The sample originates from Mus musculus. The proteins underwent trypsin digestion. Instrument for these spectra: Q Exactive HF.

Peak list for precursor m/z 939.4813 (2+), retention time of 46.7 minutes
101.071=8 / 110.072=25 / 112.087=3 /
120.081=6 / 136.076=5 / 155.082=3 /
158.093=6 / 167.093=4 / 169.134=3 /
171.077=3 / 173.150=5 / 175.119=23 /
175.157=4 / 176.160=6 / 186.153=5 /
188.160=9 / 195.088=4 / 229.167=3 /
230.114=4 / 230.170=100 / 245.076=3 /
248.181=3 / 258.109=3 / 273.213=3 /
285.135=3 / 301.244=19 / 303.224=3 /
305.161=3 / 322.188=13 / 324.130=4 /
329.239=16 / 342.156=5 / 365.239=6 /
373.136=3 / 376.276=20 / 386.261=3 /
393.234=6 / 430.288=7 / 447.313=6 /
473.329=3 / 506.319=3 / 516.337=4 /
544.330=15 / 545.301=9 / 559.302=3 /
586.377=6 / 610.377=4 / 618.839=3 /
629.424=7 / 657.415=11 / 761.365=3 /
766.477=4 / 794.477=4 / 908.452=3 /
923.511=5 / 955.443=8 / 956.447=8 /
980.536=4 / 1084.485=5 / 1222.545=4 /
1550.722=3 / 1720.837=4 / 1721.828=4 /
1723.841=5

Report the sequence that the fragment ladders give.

Precursor at m/z 939.4813 and 2+, hence neutral mass 1876.948 Da.

From the C-terminus, the y series, with water plus one proton (19.018) as its origin:
y1 175.119: +156.101 = R
y2 322.188: +147.069 = F
y ion 761.365: +439.177 = a gap of unknown composition
y ion 955.443: +194.078 = a gap that could be G + H
y ion 1084.485: +129.042 = E
Intact peptide (MH+) less the final y ion: 793.47 = a gap of unknown composition

From the N-terminus, the b series, with one proton (1.007) as its origin:
b1 329.239: +328.232 = V with the terminal +229.16
b2 430.288: +101.049 = T
b3 544.330: +114.042 = N
b4 657.415: +113.085 = L/I
b5 794.477: +137.062 = H
b6 923.511: +129.034 = E
b7 980.536: +57.025 = G

The complement of y 761.365 lies 137.06 from b 980.536: H

Partial sequence: (+229.16)-VTNLHEGH(439.177 Da)FR. Read L as L or I.

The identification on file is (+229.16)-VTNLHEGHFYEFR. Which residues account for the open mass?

439.177: FYE, 439.174 by calculation
Whole peptide: calculated 1876.942 Da, measured 1876.948.

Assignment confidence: confident, 99%
Interpreted peaks: intact tag (230.17), imm. H (110.07), y1 (175.12), a1 (301.24), b1 (329.24), b3 (544.33), y2 (322.19), b4 (657.42), y7 isotope (956.45), y7 (955.44), b2 (430.29), a4 (629.42), y1-NH3 (158.09), imm. F (120.08), imm. Y (136.08), internal-GHF (342.16), b6 (923.51), y8 (1084.49), b5 (794.48), a5 (766.48), internal-HEG (324.13), a3 (516.34), b7 (980.54), imm. R-NH3 (112.09), y5 (761.37), b8 2+ (559.30), y2-NH3 (305.16)